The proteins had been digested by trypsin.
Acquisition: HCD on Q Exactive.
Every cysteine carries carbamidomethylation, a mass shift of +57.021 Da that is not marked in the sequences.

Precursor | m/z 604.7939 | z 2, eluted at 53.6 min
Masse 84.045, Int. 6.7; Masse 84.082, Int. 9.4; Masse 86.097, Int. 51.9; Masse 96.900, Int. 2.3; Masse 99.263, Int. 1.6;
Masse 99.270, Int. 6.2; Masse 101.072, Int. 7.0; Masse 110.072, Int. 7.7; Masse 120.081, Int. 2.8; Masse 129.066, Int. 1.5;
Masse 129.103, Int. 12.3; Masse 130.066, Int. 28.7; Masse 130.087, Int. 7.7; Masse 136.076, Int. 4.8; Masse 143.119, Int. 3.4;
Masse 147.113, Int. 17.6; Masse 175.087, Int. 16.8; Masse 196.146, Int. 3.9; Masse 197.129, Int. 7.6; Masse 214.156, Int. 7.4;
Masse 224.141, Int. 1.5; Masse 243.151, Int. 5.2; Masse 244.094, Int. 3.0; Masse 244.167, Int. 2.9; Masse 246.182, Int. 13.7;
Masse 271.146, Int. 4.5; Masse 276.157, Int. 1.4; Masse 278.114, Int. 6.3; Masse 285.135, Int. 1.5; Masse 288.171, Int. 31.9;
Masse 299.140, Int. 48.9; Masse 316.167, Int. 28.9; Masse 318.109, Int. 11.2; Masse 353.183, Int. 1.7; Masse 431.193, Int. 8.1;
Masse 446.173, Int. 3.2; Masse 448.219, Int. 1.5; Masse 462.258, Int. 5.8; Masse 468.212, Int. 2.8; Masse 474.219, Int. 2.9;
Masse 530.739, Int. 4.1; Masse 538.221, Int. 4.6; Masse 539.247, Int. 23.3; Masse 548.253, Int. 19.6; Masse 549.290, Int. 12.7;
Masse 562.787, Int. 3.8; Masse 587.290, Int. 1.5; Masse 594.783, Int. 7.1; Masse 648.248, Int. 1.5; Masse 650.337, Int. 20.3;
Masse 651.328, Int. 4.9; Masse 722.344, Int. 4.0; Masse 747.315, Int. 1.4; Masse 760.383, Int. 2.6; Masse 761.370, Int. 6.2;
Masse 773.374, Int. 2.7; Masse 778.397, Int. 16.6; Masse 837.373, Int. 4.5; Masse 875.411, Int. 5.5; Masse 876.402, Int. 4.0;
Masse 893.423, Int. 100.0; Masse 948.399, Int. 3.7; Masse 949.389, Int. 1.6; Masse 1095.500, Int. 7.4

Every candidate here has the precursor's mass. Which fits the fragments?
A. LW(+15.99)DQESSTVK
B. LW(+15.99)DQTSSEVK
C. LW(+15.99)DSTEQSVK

(B)

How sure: 90%
What each peak is:
y8	893.42
immonium L/I	86.10
a2	288.17
b2	316.17
y9-H2O(2+)	539.25
y6	650.34
y9(2+)	548.25
y1	147.11
y7	778.40
y2	246.18
y5	549.29
y1-H2O	129.10
internal-W(+15.99)D	318.11
immonium K-NH3	84.08
b3	431.19
y1-NH3	130.09
y9	1095.50
immonium Q	101.07
immonium E-H2O	84.05
y7-NH3	761.37
y4	462.26
y8-H2O	875.41
y8-NH3	876.40
internal-DQ	244.09
y7-H2O	760.38